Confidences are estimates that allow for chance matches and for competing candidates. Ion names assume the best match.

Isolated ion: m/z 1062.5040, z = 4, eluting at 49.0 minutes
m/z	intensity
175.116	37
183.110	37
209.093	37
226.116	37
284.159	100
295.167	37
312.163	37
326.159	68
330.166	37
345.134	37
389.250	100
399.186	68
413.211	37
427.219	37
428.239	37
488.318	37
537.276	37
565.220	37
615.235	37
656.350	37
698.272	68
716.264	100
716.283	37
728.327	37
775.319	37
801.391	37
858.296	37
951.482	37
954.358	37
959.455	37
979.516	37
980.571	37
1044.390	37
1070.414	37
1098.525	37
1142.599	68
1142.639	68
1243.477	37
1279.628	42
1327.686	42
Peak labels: 389.250 y3+ | 488.318 y4+ | 1142.639 y9+ | 1327.686 y11+ | 951.482 y16++ | 775.319 b7+ | 959.455 b9+ | 284.159 b3-H2O+ | 413.211 b4-NH3+ | 330.166 internal-LDT | 427.219 internal-PLDT
Proposed peptides:
- TSLQANC[Carbamidomethyl]PSSGGDNTLSPLDTQTPTNFDNAYYTNLVNKK (prob. 0.60)
Precursor neutral mass: 4245.987 Da

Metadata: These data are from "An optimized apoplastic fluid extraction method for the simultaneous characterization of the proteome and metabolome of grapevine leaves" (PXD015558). This one is from Vitis vinifera. Sample details: material: leaf apoplastic fluid; extract: apoplastic proteins, methanol/ammonium acetate precipitated, in-gel trypsin digest. Proteins were digested with trypsin. Tandem mass spectra were obtained on TripleTOF 6600.